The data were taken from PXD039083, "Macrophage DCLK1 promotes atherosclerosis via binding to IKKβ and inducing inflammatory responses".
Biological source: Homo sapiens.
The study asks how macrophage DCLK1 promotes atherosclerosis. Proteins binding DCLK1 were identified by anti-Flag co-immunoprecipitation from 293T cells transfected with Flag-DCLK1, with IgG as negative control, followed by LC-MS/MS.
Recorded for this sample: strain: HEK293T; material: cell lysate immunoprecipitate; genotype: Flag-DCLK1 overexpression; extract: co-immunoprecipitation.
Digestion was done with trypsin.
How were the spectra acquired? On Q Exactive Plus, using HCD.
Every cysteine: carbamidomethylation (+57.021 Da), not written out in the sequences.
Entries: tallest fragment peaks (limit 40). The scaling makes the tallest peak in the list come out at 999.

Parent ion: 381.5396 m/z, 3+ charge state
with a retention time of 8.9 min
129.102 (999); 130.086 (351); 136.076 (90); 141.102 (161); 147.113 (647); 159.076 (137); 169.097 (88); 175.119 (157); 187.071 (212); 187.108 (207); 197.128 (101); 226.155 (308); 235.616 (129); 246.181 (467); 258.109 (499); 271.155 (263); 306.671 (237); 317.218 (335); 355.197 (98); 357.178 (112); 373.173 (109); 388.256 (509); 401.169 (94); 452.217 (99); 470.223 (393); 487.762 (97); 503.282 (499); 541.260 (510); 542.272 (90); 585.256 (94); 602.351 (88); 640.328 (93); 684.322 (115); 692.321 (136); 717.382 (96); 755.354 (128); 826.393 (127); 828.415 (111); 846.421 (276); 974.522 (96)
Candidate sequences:
* APKEDVDAAVK	99%
Modified residues: none; Chemical formula: C49H83N13O18; Share of listed intensity explained: 83%; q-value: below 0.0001; Protein: Bifunctional glutamate/proline--tRNA ligase (EPRS1, P07814); Location: 772-782; Species: Homo sapiens; Precursor neutral mass: 1141.597 Da; Residues whose order the peaks leave open: A1-P2
Peak annotations: [(147.113, "y1+"), (246.181, "y2+"), (317.218, "y3+"), (388.256, "y4+"), (503.282, "y5+"), (602.351, "y6+"), (717.382, "y7+"), (846.421, "y8+"), (974.522, "y9+"), (487.762, "y9++"), (169.097, "b2+"), (541.260, "b5+"), (640.328, "b6+"), (755.354, "b7+"), (826.393, "b8+"), (129.102, "y1-H2O+"), (130.086, "y1-NH3+"), (828.415, "y8-H2O+"), (141.102, "a2+"), (159.076, "int. DA-CO"), (187.071, "int. DA"), (226.155, "int. PK"), (258.109, "int. DAA"), (355.197, "int. PKE"), (357.178, "int. VDAA"), (373.173, "int. KED"), (401.169, "int. DVDA"), (470.223, "int. PKED"), (684.322, "int. PKEDVD")]